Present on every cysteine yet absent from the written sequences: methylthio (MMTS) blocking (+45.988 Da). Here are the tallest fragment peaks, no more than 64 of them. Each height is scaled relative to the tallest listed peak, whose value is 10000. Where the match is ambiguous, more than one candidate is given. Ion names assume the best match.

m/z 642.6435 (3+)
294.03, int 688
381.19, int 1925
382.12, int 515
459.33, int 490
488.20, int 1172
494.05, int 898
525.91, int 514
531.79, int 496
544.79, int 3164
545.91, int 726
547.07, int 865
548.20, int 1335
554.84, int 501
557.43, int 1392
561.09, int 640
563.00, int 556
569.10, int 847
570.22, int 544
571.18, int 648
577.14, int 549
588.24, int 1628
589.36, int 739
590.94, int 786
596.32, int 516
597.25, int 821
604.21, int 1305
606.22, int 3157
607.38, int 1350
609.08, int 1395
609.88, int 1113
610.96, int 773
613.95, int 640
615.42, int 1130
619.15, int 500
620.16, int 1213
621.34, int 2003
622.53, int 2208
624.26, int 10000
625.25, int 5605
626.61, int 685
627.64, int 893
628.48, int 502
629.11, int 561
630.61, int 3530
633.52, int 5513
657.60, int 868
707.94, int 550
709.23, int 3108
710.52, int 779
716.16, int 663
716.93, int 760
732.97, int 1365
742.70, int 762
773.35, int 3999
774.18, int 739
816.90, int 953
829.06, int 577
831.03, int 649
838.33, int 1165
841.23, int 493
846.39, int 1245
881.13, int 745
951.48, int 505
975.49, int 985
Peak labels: 294.03: y2 | 381.19: y3 | 494.05: y4 | 622.53: y5 | 709.23: y6 | 838.33: y7 | 951.48: y8 | 597.25: y10++ | 604.21: b5 | 846.39: b7 | 975.49: b8 | 488.20: b8++ | 544.79: b9++ | 716.93: b12++ | 773.35: b13++ | 816.90: b14++ | 382.12: y3 M+1
Assignment: TMQ[+0.9840]ELEIELQ[+0.9840]SQLSM[+15.9949]K [0.85] or TMQ[+0.9840]ELEIELQSQ[+0.9840]LSM[+15.9949]K [0.05]
Positional isomers that this scan does not fully resolve.
Modified residues: deamidation on Q3, deamidation on Q10 and oxidation on M15; Chemical formula: C80H136N18O32S2; Calculated mass: 1924.9009 Da; Mass error: +4.0 ppm; Explained intensity: 29%; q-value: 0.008; Source protein: Keratin, type I cytoskeletal 15 (KRT15, P19012); Position in protein: 328-343; Order taken from the database: T1-L5, M15-K16

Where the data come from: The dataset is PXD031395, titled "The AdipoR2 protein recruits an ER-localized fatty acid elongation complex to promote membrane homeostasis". Organisms in this study: Caenorhabditis elegans and Homo sapiens. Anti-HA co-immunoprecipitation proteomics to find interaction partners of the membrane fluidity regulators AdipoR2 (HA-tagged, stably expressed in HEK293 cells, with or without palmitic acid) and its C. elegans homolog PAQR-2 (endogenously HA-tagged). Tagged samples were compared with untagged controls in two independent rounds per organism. Experimental condition: material: whole worms; extract: anti-HA immunoprecipitate; method: Orbitrap Fusion, CID ion trap. The protease used was trypsin. Fragmented using CID. The fragment scans are low resolution (about ±0.5 m/z).